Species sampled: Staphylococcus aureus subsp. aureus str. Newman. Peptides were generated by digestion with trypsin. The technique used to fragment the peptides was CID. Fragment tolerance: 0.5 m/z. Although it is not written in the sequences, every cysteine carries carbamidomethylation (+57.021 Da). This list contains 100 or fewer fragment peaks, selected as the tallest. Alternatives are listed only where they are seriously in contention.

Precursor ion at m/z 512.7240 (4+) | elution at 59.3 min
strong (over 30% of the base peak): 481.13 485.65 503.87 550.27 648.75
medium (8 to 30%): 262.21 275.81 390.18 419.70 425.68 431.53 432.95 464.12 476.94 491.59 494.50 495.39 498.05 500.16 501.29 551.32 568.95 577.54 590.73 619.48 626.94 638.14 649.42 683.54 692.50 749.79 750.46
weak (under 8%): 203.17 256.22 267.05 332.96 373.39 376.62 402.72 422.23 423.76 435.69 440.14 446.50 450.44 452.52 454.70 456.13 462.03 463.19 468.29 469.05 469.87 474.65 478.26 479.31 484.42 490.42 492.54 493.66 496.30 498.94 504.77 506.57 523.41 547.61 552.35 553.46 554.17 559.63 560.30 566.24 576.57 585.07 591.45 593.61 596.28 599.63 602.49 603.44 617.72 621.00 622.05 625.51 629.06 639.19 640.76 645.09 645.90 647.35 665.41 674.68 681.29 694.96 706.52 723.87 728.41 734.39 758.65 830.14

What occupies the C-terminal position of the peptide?
Arginine, i.e. R.

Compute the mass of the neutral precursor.
2046.867 Da, where the mass equals 4 times (m/z − 1.00728).

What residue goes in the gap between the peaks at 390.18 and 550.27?
Here the gap is 160.09, a match for cysteine (C) with carbamidomethylation with its residue mass of 160.03.

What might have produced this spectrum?
HFEPVIHEFCSDCQSR, 99%

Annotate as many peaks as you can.
y2 262.21 | y4 2+ 275.81 | y3 390.18 | b8 2+ 495.39 | y4 550.27 | y4 iso1 551.32 | b9 2+ 568.95 | b10 2+ 648.75 | b11-H2O 2+ 683.54 | b11 2+ 692.50 | b12 2+ 749.79

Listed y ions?
y2, y3 and y4.